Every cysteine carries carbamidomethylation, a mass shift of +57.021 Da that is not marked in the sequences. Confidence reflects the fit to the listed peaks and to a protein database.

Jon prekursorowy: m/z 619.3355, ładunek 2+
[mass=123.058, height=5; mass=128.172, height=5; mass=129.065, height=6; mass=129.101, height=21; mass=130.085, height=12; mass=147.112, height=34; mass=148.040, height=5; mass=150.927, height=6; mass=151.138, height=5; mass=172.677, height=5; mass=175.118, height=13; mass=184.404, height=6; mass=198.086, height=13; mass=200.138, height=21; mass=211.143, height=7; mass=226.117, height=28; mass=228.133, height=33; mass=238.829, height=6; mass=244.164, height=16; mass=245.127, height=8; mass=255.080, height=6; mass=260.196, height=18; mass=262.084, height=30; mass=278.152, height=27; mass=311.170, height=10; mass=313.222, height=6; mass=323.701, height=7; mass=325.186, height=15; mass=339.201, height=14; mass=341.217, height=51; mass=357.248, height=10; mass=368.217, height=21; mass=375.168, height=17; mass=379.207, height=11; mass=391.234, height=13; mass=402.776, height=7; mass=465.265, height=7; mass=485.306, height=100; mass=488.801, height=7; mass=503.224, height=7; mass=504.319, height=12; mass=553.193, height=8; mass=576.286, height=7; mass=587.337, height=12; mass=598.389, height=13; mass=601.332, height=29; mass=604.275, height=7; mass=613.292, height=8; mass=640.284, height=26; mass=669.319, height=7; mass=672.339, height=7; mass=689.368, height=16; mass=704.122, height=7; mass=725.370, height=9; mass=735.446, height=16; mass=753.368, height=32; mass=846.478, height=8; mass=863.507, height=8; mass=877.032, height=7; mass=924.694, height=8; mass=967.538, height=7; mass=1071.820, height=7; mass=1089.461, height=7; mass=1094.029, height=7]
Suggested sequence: M[+15.9949]NLQHIPQIK
Assignment confidence: 99%
Could also be: n/a
Formula: C54H92N16O15S; Calculated monoisotopic mass: 1236.6649 Da; Precursor error: -6.8 ppm; Bond coverage: 7 of 9; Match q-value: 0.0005; Organism: Flavobacterium johnsoniae; Precursor neutral mass: 1236.656 Da; Specificity: one end was not made by the enzyme; Residues whose order the peaks leave open: M1-N2, P7-Q8
Peak assignments: 129.101 is y1-18; 130.085 is y1-17; 147.112 is y1; 198.086 is b2-64; 260.196 is y2; 262.084 is b2; 311.170 is b3-64; 339.201 is internal-IPQ; 375.168 is b3; 379.207 is internal-LQH; 485.306 is y4; 488.801 is y8^2; 503.224 is b4; 576.286 is b5-64; 587.337 is prec-64^2; 598.389 is y5; 640.284 is b5; 689.368 is b6-64; 725.370 is a6; 735.446 is y6; 753.368 is b6; 846.478 is y7-17; 863.507 is y7

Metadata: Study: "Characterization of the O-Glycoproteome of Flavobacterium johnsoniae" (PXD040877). The analysed material came from Flavobacterium johnsoniae UW101. The sample: strain: UW101; material: soluble fraction; extract: SDS-PAGE gel bands, trypsin digest. The digestion used trypsin. The instrument was Orbitrap Fusion Lumos.